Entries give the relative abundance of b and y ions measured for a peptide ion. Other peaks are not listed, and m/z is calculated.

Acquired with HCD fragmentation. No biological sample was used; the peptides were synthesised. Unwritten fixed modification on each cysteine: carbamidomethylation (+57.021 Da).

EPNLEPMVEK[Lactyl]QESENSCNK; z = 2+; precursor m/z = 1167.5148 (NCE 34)
227.103|43.58 (b2);261.156|42.68 (y2);341.146|88.48 (b3);454.230|100.00 (b4);583.272|78.66 (b5)

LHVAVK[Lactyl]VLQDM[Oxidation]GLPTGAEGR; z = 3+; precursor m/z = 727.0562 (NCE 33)
175.119|6.55 (y1);181.095|0.45 (y3^2);232.140|6.35 (y2);251.150|10.46 (b2);344.175|11.43 (y7^2);350.219|7.34 (b3);360.724|4.16 (b6^2);361.183|2.09 (y3);400.717|0.30 (y8^2);410.258|2.43 (b7^2);
421.256|6.91 (b4);432.220|1.16 (y4);466.800|1.16 (b8^2);489.242|8.88 (y5);520.324|11.04 (b5);530.829|0.72 (b9^2);588.343|0.94 (b10^2);590.289|9.21 (y6);624.288|0.43 (y12^2);661.860|1.11 (b11^2);
687.342|100.00 (y7);690.371|0.99 (b12^2);720.440|19.96 (b6);800.426|3.14 (y8);819.509|23.11 (b7);857.448|11.60 (y9);932.593|9.63 (b8);1004.483|3.59 (y10);1060.651|4.23 (b9);1119.510|6.00 (y11);
1175.678|3.37 (b10);1247.568|2.28 (y12);1322.714|0.50 (b11);1360.653|0.80 (y13);1379.735|3.28 (b12);1492.819|1.07 (b13)

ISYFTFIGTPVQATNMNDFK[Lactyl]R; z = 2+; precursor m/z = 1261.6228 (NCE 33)
175.119|47.88 (y1);522.303|40.38 (y3);637.330|24.51 (y4);882.414|31.27 (y6);1492.721|86.43 (y12);1650.790|100.00 (y14)

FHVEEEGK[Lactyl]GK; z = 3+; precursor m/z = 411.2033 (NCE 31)
147.113|11.05 (y1);202.629|6.10 (y3^2);204.134|69.04 (y2);231.140|7.92 (y4^2);285.135|78.96 (b2);295.661|0.35 (y5^2);321.648|1.58 (b5^2);384.203|49.61 (b3);404.250|23.82 (y3);461.272|100.00 (y4);
474.238|0.25 (y8^2);513.246|31.47 (b4);514.738|0.39 (b8^2);542.767|0.46 (y9^2);590.314|21.39 (y5);642.288|28.34 (b5);719.357|2.04 (y6);771.331|2.68 (b6);848.400|0.37 (y7);947.468|0.03 (y8)

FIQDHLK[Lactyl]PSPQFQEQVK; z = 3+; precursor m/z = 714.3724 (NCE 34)
147.113|26.22 (y1);246.181|13.22 (y2);261.160|20.50 (b2);374.240|13.99 (y3);477.756|4.61 (b7^2);502.264|64.11 (y8^2);503.282|25.71 (y4);504.245|4.20 (b4);545.780|4.83 (y9^2);569.798|6.48 (b9^2);
594.306|6.10 (y10^2);618.325|80.86 (b10^2);631.341|26.44 (y5);641.304|30.22 (b5);694.364|39.77 (y11^2);754.388|62.21 (b6);778.409|79.10 (y6);906.468|22.36 (y7);954.504|98.54 (b7);1003.521|100.00 (y8);
1090.553|22.50 (y9);1138.589|16.78 (b9);1187.605|52.59 (y10);1363.700|5.98 (b11);1387.722|5.69 (y11)

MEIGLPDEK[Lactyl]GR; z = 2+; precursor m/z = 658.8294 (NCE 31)
175.119|94.04 (y1);232.140|6.52 (y2);261.090|39.97 (b2);374.174|2.91 (b3);387.193|32.93 (y6^2);431.196|20.07 (b4);432.257|1.45 (y3);472.246|32.69 (y8^2);543.263|0.86 (b9^2);561.299|16.58 (y4);
571.774|0.86 (b10^2);593.309|0.60 (y10^2);676.326|4.04 (y5);756.360|3.34 (b7);773.379|100.00 (y6);886.463|5.34 (y7);943.484|29.47 (y8);1056.568|6.62 (y9);1185.611|3.84 (y10)

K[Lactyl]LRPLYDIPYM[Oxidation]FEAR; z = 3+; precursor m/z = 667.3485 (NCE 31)
175.119|10.12 (y1);188.103|0.90 (y3^2);246.156|10.89 (y2);261.637|0.67 (y4^2);314.207|3.09 (b2);335.155|1.96 (y5^2);340.726|4.15 (b5^2);375.199|5.06 (y3);416.687|2.18 (y6^2);422.258|1.81 (b6^2);
465.213|46.46 (y7^2);470.309|5.66 (b3);479.771|24.77 (b7^2);521.755|3.25 (y8^2);522.267|11.26 (y4);536.313|1.18 (b8^2);567.361|0.74 (b4);669.302|13.07 (y5);680.445|11.15 (b5);717.342|1.63 (y11^2);
832.366|13.24 (y6);843.509|2.19 (b6);913.463|0.22 (b14^2);929.419|47.75 (y7);958.536|100.00 (b7);1042.503|0.66 (y8);1071.620|26.66 (b8);1157.530|0.58 (y9)

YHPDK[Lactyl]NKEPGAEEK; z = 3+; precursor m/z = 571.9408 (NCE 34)
147.113|12.41 (y1);276.155|11.96 (y2);301.130|100.00 (b2);315.658|8.57 (y6^2);476.235|3.05 (y4);533.257|5.69 (y5);601.307|9.69 (y10^2);630.309|61.82 (y6);658.820|4.46 (y11^2);707.346|73.58 (y12^2);
759.352|6.63 (y7);887.447|6.72 (y8);955.463|2.12 (b7);1001.490|6.31 (y9);1201.606|2.20 (y10)